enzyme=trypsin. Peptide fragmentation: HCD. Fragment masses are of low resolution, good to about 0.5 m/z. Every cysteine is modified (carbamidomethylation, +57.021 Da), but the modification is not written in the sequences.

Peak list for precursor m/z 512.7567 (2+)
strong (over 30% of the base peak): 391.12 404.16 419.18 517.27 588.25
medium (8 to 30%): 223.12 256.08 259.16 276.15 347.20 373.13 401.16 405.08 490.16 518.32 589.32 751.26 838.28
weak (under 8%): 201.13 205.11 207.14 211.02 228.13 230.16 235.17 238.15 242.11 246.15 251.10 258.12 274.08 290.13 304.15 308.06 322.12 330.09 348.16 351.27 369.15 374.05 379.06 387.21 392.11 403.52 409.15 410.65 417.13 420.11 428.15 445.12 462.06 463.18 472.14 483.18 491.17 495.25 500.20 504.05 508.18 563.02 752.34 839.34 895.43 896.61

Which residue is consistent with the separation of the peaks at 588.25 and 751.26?
The peaks are 163.01 apart, matching tyrosine (Y) with residue mass 163.06.

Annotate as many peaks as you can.
276.15 y2; 347.20 y3; 404.16 y4; 517.27 y5; 588.25 y6; 751.26 y7; 838.28 y8; 895.43 y9; 274.08 b3; 508.18 b5; 258.12 y2-H2O; 387.21 y4-NH3; 256.08 b3-H2O; 419.18 b4-H2O; 490.16 b5-H2O; 246.15 a3; 409.15 a4; 259.16 y5++ or y2-NH3; 405.08 y4 isotope; 420.11 b4-H2O isotope; 491.17 b5-H2O isotope; 518.32 y5 isotope; 589.32 y6 isotope; 752.34 y7 isotope; 839.34 y8 isotope; 896.61 y9 isotope

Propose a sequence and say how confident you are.
EGSYALGATR
Conf.: 0.99

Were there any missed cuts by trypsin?
Count: 0.

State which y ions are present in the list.
y2, y3, y4, y5, y6, y7, y8 and y9.

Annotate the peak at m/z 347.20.
At m/z 347.20: y3, corresponding to the last 3 residues (ATR), charge 1+.

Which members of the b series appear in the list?
b3 and b5.